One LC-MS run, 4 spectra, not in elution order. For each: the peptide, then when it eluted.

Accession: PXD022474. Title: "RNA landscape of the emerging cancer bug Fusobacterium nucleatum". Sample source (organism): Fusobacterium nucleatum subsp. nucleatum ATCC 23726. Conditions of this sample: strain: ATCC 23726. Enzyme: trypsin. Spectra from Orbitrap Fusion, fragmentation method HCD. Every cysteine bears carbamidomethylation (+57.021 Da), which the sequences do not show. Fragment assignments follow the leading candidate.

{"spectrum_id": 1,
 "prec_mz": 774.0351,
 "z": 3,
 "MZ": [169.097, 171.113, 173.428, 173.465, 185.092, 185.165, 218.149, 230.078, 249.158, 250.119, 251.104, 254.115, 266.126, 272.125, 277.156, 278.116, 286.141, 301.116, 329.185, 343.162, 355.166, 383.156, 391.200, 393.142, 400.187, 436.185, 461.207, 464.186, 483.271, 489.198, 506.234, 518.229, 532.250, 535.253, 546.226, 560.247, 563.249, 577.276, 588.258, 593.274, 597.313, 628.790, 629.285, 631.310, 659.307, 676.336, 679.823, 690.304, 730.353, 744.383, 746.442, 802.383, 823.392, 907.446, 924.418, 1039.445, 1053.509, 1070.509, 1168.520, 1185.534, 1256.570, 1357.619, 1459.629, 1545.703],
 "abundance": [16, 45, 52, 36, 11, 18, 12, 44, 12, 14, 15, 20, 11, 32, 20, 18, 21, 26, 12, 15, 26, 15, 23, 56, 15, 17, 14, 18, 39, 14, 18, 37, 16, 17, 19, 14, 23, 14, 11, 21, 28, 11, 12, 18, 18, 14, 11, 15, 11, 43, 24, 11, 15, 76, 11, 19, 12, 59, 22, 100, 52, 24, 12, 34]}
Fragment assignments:
218.149: y2+
483.271: y4+
597.313: y5+
744.383: y6+
907.446: y7+
1070.509: y8+
1185.534: y9+
593.274: y9++
1256.570: y10+
628.790: y10++
1357.619: y11+
1545.703: y13+
171.113: b2+
286.141: b3+
400.187: b4+
563.249: b5+
676.336: b6+
329.185: y3-NH3+
1168.520: y9-NH3+
383.156: b4-NH3+
546.226: b5-NH3+
659.307: b6-NH3+
535.253: a5+
230.078: internal DN
249.158: internal YL-CO
250.119: internal NY-CO
266.126: internal HQ
277.156: internal YL
278.116: internal NY
301.116: internal ADN
391.200: internal NYL
393.142: internal DNY
Assignment: VADNYLVSTTAN[Deamidated]YYFNHQAK - 0.99
Recorded at 27.9 min

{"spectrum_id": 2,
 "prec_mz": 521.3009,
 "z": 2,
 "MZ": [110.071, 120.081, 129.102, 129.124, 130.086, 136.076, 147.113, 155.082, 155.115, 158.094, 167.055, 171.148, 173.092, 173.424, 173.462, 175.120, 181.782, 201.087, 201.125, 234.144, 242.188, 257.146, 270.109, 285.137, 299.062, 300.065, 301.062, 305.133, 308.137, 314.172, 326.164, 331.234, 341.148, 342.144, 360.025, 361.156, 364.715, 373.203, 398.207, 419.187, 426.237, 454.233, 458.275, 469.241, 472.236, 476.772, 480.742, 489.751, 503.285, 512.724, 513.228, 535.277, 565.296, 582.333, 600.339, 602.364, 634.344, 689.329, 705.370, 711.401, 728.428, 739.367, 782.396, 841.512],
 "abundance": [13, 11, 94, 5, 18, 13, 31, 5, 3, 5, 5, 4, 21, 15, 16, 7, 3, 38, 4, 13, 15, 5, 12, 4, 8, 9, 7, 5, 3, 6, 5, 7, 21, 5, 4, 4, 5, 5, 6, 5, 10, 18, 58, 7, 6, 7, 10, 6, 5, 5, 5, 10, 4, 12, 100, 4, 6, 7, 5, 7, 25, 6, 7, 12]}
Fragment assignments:
147.113: y1+
331.234: y3+
503.285: y5+
600.339: y6+
728.428: y7+
364.715: y7++
841.512: y8+
201.087: b2+
314.172: b3+
782.396: b8+
129.102: y1-H2O+
130.086: y1-NH3+
242.188: y2-H2O+
711.401: y7-NH3+
476.772: y9-H2O++
173.092: a2+
270.109: internal PGN[Deamidated]
341.148: internal PGN[Deamidated]A
454.233: internal PGN[Deamidated]AL
Assignment: AEIKPGN[Deamidated]ALK - 0.95
Recorded at 20.4 min

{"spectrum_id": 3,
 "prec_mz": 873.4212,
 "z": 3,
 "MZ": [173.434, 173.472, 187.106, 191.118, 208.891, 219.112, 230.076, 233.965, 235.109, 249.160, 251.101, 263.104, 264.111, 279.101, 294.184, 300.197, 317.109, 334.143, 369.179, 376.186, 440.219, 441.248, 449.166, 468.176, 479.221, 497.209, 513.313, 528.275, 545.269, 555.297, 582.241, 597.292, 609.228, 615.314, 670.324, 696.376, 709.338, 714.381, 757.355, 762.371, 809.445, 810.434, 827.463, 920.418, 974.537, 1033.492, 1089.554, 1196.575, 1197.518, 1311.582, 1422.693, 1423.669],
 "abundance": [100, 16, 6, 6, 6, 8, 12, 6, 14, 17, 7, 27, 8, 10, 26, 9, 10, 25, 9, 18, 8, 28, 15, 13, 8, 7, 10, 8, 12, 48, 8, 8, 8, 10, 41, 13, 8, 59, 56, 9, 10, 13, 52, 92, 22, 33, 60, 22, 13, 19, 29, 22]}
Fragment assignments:
294.184: y2+
441.248: y3+
555.297: y4+
670.324: y5+
757.355: y6+
920.418: y7+
1033.492: y8+
1196.575: y9+
1311.582: y10+
528.275: b5+
615.314: b6+
714.381: b7+
827.463: b8+
974.537: b9+
1089.554: b10+
1422.693: b13+
440.219: b4-NH3+
597.292: b6-H2O+
696.376: b7-H2O+
809.445: b8-H2O+
810.434: b8-NH3+
300.197: a3+
191.118: internal FA-CO
219.112: internal FA
230.076: internal N[Deamidated]N
235.109: internal FD-CO
251.101: internal YS
263.104: internal FD
279.101: internal DY
317.109: internal SN[Deamidated]N
334.143: internal DFA
376.186: internal LFD
449.166: internal DFAD
Assignment: KQAEASVLFDFADYIYSN[Deamidated]NFFK - 0.90 / KQAEASVLFDFADYIYSNN[Deamidated]FFK - 0.10
Recorded at 38.7 min

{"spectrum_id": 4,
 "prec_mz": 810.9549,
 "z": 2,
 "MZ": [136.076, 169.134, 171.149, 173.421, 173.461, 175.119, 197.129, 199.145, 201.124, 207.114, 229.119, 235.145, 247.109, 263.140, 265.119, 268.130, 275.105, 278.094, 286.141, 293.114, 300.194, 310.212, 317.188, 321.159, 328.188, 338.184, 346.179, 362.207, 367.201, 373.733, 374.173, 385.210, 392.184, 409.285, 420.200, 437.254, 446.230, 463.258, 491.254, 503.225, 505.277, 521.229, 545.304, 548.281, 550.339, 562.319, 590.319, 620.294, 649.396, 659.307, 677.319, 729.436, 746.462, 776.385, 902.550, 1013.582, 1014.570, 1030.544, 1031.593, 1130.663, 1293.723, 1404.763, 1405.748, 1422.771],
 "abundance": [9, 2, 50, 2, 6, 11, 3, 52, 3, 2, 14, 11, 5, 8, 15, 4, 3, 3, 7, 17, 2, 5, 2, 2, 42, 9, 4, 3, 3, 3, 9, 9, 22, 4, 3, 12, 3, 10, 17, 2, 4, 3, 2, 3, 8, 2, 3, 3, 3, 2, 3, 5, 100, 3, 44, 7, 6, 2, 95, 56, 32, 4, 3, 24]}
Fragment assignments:
175.119: y1+
338.184: y2+
437.254: y3+
550.339: y4+
746.462: y6+
373.733: y6++
902.550: y7+
1031.593: y8+
1130.663: y9+
1293.723: y10+
1422.771: y11+
199.145: b2+
328.188: b3+
491.254: b4+
590.319: b5+
321.159: y2-NH3+
729.436: y6-NH3+
1013.582: y8-H2O+
1014.570: y8-NH3+
1404.763: y11-H2O+
1405.748: y11-NH3+
171.149: a2+
300.194: a3+
463.258: a4+
169.134: internal PV-CO
197.129: internal PV
201.124: internal VE-CO
229.119: internal VE
235.145: internal YV-CO
263.140: internal YV
265.119: internal EY-CO
268.130: internal EK[Formyl]-H2O
275.105: internal EY-H2O
286.141: internal EK[Formyl]
293.114: internal EY
310.212: internal PVI
367.201: internal VEK[Formyl]-H2O
374.173: internal VEY-H2O
385.210: internal VEK[Formyl]
392.184: internal VEY
409.285: internal PVIV
521.229: internal EYVE
136.076: imm. Y
Assignment: VVEYVEK[Formyl]PVIVYR - 0.90
Recorded at 30.7 min